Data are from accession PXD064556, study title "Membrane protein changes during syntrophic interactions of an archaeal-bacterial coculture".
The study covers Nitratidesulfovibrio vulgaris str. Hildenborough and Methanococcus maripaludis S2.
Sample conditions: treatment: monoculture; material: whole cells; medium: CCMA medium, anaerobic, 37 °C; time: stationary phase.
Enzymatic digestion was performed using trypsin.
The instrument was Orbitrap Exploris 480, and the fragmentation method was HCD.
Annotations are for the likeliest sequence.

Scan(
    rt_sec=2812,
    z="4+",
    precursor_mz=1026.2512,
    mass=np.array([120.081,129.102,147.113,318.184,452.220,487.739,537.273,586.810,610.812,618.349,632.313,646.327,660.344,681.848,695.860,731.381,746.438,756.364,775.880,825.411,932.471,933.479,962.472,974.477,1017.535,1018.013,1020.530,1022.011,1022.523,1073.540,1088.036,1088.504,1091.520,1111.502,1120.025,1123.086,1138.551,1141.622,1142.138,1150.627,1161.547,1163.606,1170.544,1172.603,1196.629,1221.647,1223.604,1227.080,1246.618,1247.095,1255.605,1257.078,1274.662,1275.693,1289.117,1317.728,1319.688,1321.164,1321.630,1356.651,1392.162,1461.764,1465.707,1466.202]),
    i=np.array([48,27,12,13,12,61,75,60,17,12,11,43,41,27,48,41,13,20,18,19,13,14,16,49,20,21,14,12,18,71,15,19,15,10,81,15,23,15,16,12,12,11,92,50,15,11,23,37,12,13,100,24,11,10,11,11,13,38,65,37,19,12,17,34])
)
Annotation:
y1+: 147.11
y6+: 618.35
y7+: 746.44
y10+: 1150.63
y16++: 962.47
y18++: 1091.52
y19++: 1120.03
y20++: 1170.54
y21++: 1227.08
y22++: 1255.61
y24++: 1356.65
y25++: 1392.16
y26++: 1465.71
b7+: 756.36
b8++: 452.22
b9+: 974.48
b9++: 487.74
b10+: 1073.54
b10++: 537.27
b11+: 1172.60
b11++: 586.81
b12+: 1319.69
b12++: 660.34
b13++: 695.86
b14+: 1461.76
b14++: 731.38
b16++: 825.41
b18++: 932.47
y1-H2O+: 129.10
y19-NH3++: 1111.50
y20-CH4SO++: 1138.55
y20-H2O++: 1161.55
y22-CH4SO++: 1223.60
y22-NH3++: 1247.10
b2-NH3++: 120.08
int. FAV: 318.18
y26++ M+1: 1466.20
Possible sequences: {"VRGEGEQFAVVFAAMGITGEESNYFM[+15.9949]DEFKKTGALEK": "high, 99%"}
Modified residues: oxidation on M26
Theoretical neutral mass: 4100.9500 Da
Explained intensity: 71%
Bonds covered: 18 of 36
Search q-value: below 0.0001
Protein: A-type ATP synthase subunit B (atpB, Q6LYE6)
Protein's organism: Methanococcus maripaludis
Measured neutral mass: 4100.976 Da
Order not shown by the fragments: V1-Q7, S22-D27, E28-K30, T32-E36